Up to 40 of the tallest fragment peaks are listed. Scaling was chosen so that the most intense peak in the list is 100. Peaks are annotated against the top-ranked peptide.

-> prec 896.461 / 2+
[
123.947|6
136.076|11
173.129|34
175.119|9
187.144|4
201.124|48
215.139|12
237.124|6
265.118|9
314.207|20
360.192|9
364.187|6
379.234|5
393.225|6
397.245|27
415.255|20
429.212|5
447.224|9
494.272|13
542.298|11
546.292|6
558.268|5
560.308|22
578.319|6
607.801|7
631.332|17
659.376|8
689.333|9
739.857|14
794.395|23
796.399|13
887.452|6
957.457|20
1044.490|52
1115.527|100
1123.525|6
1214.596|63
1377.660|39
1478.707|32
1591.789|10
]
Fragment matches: 175.119 y1+ +R, 393.225 y3+ +FA, 494.272 y4+ +T, 631.332 y5+ +H, 794.395 y6+ +Y, 957.457 y7+ +Y, 1044.490 y8+ +S, 1115.527 y9+ +A, 558.268 y9++, 1214.596 y10+ +V, 607.801 y10++, 1377.660 y11+ +Y, 689.333 y11++, 1478.707 y12+ +T, 739.857 y12++, 1591.789 y13+ +L, 796.399 y13++, 201.124 b2+ +SI, 314.207 b3+ +L, 415.255 b4+ +T, 578.319 b5+ +Y, 397.245 b4-H2O+, 560.308 b5-H2O+, 659.376 b6-H2O+, 173.129 a2+, 887.452 p-H2O++, 187.144 internal LT-CO, 215.139 internal LT, 237.124 internal TY-CO, 265.118 internal TY, 364.187 internal TYV, 136.076 immonium Y
Putative peptide: SILTYVASYYHTFAR
Estimated confidence: 99%
Mods: none | Theoretical neutral mass: 1790.8992 Da | Share of listed intensity explained: 92% | Cleavages seen: 12 of 14 | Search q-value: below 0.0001 | Order not fixed by the main ion series: S1-I2, F13-A14

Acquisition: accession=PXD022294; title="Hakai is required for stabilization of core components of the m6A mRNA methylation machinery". Species sampled: Drosophila melanogaster. The sample: strain: S2R+; material: cells; genotype: control knockdown (lacZ dsRNA). enzyme=trypsin. Precursors were fragmented using HCD; instrument: Q Exactive Plus.